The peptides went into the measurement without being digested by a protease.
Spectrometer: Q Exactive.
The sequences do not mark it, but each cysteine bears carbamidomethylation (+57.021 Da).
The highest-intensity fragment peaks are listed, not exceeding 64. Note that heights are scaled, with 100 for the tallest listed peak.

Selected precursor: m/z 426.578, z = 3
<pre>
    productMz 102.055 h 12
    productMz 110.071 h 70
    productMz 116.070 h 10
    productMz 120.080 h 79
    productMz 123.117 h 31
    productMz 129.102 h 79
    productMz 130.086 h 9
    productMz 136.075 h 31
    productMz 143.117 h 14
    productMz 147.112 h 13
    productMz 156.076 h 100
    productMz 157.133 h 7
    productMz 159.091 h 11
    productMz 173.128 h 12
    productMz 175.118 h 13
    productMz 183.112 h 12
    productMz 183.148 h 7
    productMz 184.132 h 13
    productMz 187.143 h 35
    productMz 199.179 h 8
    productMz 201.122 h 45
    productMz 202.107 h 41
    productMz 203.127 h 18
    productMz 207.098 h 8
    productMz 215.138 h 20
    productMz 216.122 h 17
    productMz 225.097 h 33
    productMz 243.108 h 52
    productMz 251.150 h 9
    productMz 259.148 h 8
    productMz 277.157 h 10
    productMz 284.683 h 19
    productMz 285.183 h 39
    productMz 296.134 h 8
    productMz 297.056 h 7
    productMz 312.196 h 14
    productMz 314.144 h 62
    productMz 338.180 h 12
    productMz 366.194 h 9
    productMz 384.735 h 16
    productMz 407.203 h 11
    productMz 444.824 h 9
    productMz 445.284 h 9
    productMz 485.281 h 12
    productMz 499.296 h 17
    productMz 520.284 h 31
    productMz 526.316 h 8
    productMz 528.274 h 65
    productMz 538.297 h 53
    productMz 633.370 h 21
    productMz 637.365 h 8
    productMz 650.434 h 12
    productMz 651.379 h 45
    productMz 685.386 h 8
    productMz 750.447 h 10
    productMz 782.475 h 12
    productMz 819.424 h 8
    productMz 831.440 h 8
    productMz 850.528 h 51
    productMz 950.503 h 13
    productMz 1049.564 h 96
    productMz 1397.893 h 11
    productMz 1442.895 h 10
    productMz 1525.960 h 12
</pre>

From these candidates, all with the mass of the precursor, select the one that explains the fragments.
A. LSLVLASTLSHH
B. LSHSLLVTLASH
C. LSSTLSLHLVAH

LSHSLLVTLASH, labeled B.

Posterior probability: 99%
Explained peaks: 156.076 = y1; 243.108 = y2; 314.144 = y3; 528.274 = y5; 201.122 = b2; 338.180 = b3; 538.297 = b5; 651.379 = b6; 750.447 = b7; 225.097 = y2-H2O; 296.134 = y3-H2O; 183.112 = b2-H2O; 407.203 = b4-H2O; 520.284 = b5-H2O; 633.370 = b6-H2O; 173.128 = a2; 187.143 = internal TL-CO; 215.138 = internal TL; 110.071 = immonium H